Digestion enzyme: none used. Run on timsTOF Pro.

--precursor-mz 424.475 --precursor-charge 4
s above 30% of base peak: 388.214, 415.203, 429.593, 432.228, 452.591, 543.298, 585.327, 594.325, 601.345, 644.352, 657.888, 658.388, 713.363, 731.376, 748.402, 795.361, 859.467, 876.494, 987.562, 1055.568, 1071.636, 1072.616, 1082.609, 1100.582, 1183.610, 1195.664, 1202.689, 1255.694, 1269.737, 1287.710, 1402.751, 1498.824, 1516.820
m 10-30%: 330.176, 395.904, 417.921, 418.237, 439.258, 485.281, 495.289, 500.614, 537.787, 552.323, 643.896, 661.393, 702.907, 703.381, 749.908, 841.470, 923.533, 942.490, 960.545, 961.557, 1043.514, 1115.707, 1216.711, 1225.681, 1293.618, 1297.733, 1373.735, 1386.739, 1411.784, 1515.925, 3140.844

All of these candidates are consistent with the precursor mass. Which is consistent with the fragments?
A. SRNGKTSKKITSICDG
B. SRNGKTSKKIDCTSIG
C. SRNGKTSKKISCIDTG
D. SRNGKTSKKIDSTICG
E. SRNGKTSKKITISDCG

E, SRNGKTSKKITISDCG. Ion matches (b and y): 7 for A, 6 for B, 6 for C, 7 for D and 9 for E.

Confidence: 99%
Peak assignments: b4 415.203 | b5 543.298 | b6 644.352 | b7 731.376 | b8 859.467 | b9 987.562 | b11^2 601.345 | b12^2 657.888 | b14 1516.820 | b7-18 713.363 | b8-18 841.470 | b9-18^2 485.281 | b12-17 1297.733 | b14-18 1498.824 | b14-18^2 749.908 | a7 703.381 | b12^2 isotope 658.388